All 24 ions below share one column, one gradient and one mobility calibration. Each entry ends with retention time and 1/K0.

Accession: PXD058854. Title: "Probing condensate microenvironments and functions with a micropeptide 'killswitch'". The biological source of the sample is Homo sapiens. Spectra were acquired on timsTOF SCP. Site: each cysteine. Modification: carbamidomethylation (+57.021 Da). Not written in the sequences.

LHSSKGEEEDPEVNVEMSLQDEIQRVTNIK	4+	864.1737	49.8	0.971
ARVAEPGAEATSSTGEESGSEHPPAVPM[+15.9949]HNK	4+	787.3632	19.0	0.958
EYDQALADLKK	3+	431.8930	24.7	0.731
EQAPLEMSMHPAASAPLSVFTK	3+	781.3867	46.1	0.943
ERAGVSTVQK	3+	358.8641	11.0	0.680
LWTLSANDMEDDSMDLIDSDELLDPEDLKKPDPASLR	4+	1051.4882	58.1	1.122
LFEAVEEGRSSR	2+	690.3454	21.5	0.988
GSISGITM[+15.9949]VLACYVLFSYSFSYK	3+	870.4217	64.0	1.128
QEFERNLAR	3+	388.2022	15.2	0.697
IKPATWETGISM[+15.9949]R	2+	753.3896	37.6	1.014
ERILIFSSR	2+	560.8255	33.3	0.885
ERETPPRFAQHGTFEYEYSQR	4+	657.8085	24.9	0.908
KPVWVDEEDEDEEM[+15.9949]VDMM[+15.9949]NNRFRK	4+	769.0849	41.4	0.933
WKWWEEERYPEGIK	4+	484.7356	36.9	0.751
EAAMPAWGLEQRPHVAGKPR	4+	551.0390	27.4	0.883
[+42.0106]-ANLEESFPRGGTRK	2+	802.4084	25.7	1.051
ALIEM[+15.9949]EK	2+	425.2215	15.6	0.759
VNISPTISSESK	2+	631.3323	23.2	0.912
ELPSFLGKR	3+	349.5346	30.9	0.700
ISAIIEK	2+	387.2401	20.8	0.715
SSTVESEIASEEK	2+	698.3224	22.2	0.953
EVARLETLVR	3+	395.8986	28.4	0.777
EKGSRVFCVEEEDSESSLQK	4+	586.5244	23.4	0.854
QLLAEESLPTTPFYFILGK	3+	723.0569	62.8	0.988